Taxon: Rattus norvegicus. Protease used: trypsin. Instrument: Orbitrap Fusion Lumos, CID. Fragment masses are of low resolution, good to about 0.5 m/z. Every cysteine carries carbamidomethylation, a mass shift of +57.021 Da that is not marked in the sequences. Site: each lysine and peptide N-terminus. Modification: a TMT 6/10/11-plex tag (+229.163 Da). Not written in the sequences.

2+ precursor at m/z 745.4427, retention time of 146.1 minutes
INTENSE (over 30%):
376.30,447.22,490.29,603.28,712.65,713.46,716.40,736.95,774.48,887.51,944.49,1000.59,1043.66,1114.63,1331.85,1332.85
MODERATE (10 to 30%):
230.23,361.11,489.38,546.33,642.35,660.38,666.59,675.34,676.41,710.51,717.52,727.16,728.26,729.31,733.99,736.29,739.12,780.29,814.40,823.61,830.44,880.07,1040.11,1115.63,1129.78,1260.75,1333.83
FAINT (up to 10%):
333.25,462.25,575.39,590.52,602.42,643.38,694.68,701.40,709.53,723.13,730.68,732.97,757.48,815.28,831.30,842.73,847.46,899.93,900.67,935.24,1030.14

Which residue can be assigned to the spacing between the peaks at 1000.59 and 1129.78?
The residue matching the gap of 129.19 is glutamate (E), residue mass 129.04.

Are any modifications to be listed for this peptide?
None.

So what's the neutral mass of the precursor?
Using (m/z − 1.00728) × 2, the mass is 1488.871 Da.

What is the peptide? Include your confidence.
MELINNVAK
Certainty: 99%
Alternatives: none

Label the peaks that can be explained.
376.30 -> y1, 447.22 -> y2, 546.33 -> y3, 660.38 -> y4, 774.48 -> y5, 887.51 -> y6, 1000.59 -> y7, 1129.78 -> y8, 361.11 -> b1, 490.29 -> b2, 603.28 -> b3, 716.40 -> b4, 830.44 -> b5, 944.49 -> b6, 1043.66 -> b7, 1114.63 -> b8, 642.35 -> y4-18, 333.25 -> a1, 462.25 -> a2, 575.39 -> a3, 736.29 -> prec-18^2+, 717.52 -> b4 iso1, 831.30 -> b5 iso1, 1115.63 -> b8 iso1